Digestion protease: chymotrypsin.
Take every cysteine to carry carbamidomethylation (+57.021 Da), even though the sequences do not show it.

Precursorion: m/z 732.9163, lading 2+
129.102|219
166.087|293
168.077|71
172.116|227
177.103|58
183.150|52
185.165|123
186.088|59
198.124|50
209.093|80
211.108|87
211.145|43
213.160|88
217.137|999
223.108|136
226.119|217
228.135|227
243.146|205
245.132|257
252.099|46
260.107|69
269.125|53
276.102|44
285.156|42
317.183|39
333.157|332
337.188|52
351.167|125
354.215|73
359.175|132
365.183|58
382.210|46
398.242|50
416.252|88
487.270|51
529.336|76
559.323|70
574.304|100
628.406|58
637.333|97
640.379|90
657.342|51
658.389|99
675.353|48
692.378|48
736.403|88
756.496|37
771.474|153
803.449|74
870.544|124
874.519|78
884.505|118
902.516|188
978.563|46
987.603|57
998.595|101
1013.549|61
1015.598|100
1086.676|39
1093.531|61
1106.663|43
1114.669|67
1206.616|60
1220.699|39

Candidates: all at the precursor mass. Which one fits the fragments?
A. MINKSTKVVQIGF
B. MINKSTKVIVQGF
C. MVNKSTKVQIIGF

MINKSTKVIVQGF, candidate B. Match counts for b and y ions: 12 for A, 15 for B and 2 for C.

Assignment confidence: 0.99
Peak annotations: 166.087 y1, 185.165 VI-CO internal, 186.088 QG internal, 213.160 VI internal, 217.137 a2, 223.108 y2, 228.135 IN internal, 243.146 NK internal, 245.132 b2, 285.156 VQG internal, 317.183 KST internal, 333.157 y3-H2O, 351.167 y3, 359.175 b3, 398.242 IVQG internal, 416.252 STKV internal, 487.270 b4, 574.304 b5, 657.342 b6-H2O, 658.389 y12-H2O++, 675.353 b6, 803.449 b7, 874.519 a8, 884.505 b8-H2O, 902.516 b8, 978.563 y9, 987.603 a9, 1015.598 b9, 1086.676 a10, 1106.663 y10, 1114.669 b10, 1220.699 y11